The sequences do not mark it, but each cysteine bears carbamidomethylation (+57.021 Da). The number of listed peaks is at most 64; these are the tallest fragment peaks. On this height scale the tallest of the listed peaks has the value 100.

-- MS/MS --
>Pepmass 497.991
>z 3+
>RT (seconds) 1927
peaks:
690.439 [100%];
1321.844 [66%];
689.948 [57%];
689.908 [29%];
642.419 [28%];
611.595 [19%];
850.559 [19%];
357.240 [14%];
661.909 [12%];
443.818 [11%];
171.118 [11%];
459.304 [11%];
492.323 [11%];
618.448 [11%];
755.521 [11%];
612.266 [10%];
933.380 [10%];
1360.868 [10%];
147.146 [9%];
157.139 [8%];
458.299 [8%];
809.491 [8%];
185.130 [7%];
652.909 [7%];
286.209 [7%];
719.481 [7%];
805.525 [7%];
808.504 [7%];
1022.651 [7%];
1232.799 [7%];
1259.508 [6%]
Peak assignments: [(1321.844, "y12"), (689.948, "y13^2"), (642.419, "y6"), (850.559, "b8"), (357.240, "y3"), (171.118, "b2"), (492.323, "parent-NH3^3"), (755.521, "y7"), (1360.868, "y13-H2O"), (157.139, "internal LA-CO"), (458.299, "y4"), (185.130, "internal LA"), (652.909, "y12-NH3^2"), (719.481, "b7-H2O"), (1232.799, "b12")]
Proposed peptide: IGSIRPLLALTPLK
Assignment confidence: 99%
Mods: none
Bond coverage: 7 of 13

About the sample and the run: Organism of origin: Opisthorchis viverrini. Experimental condition: material: 120k extracellular vesicles from adult worm excretory/secretory products; medium: RPMI 1640 with 1% glucose; extract: intravesicular cargo proteins (sonication release); fraction: gel slice 5. The digestion used trypsin. Instrument = TripleTOF 6600.